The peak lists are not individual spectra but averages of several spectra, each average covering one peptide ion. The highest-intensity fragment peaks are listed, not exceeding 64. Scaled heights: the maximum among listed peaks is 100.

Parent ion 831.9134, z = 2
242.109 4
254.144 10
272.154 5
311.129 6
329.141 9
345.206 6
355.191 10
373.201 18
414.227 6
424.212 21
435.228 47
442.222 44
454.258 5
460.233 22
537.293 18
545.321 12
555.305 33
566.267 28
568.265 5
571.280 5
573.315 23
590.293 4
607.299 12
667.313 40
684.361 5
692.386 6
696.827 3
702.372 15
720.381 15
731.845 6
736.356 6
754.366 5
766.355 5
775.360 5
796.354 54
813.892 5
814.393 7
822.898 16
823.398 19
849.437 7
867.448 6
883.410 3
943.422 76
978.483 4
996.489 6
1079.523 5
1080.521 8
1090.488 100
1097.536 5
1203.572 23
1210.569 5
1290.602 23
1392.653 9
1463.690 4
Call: ISATSIFFETMPYR
P(correct): 0.99
PTMs: none
Formula: C77H115N17O22S
Calculated monoisotopic mass: 1661.8123 Da
Share of listed intensity explained: 82%
Identified fragments:
1090.488 y8
943.422 y7
796.354 y6
435.228 y3
442.222 b5-H2O
667.313 y5
555.305 b6-H2O
566.267 y4
1290.602 y10
573.315 b6
1203.572 y9
460.233 b5
823.398 prec-H2O²⁺ 13C
373.201 b4
822.898 prec-H2O²⁺
702.372 b7-H2O
720.381 b7
545.321 a6
254.144 b3-H2O
355.191 b4-H2O
849.437 b8-H2O
996.489 b9
345.206 a4
867.448 b8
731.845 y12²⁺
692.386 a7
1079.523 b10-H2O
272.154 b3
1097.536 b10
766.355 y13-H2O²⁺
775.360 y13²⁺
1210.569 b11-H2O
978.483 b9-H2O

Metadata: Material from Zea mays was analysed. For these spectra the fragmentation method was CID.